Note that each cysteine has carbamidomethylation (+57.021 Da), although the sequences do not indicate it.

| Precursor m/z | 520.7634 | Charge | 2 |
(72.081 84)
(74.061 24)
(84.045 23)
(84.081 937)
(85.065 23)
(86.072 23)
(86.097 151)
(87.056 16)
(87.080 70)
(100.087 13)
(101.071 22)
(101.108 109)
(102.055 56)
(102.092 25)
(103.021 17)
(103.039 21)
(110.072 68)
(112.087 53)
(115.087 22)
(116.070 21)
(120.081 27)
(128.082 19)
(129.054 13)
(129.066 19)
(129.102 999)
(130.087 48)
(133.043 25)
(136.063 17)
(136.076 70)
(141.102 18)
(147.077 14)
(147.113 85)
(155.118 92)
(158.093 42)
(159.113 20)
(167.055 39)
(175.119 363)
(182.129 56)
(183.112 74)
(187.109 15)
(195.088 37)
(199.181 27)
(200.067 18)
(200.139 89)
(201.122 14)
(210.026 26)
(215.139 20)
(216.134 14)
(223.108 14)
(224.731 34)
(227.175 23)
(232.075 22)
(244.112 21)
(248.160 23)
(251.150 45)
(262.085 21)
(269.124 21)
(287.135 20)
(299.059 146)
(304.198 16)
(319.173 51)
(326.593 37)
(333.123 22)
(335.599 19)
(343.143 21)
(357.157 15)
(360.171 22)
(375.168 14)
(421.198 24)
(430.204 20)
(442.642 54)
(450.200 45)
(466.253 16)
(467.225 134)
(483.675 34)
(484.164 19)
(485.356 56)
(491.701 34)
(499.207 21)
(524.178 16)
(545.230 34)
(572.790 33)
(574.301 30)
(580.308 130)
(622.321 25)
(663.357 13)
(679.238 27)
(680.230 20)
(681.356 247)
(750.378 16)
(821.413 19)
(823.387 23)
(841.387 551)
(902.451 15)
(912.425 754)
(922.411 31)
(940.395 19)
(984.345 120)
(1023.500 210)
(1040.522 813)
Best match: KACTIYER
Estimated confidence: firm
Modified residues: only the fixed ones | Error: +0.2 ppm | Explained intensity: 59% | Backbone bonds with an ion: 6 of 7 | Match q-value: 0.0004 | From protein: Clustered mitochondria protein 1 (CLU1, Q03690) | Protein positions: 1045-1052 | Taxon: Saccharomyces cerevisiae | Neutral mass: 1039.512 Da
Peak identities: 74.061 (immonium T), 84.045 (immonium E-18), 84.081 (immonium K-17), 86.097 (immonium L/I), 101.108 (a1), 102.055 (immonium E), 112.087 (immonium R-17), 133.043 (immonium C(cam)), 136.076 (immonium Y), 158.093 (y1-17), 175.119 (y1), 182.129 (b2-18), 183.112 (b2-17), 200.139 (b2), 287.135 (y2-17), 333.123 (int. ACT), 343.143 (b3-17), 357.157 (int. CTI-18), 360.171 (b3), 375.168 (int. CTI), 421.198 (y6^2), 450.200 (y3-17), 467.225 (y3), 574.301 (b5), 580.308 (y4), 681.356 (y5), 841.387 (y6), 912.425 (y7), 1040.522 (parent)

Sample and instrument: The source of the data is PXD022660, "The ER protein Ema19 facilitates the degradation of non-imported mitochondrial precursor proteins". Organisms in this study: Chlamydomonas reinhardtii and Saccharomyces cerevisiae. Digestion protease: trypsin. Recorded on Q Exactive HF. Processing: isotope clusters collapsed and converted to charge 1; other peaks left as measured.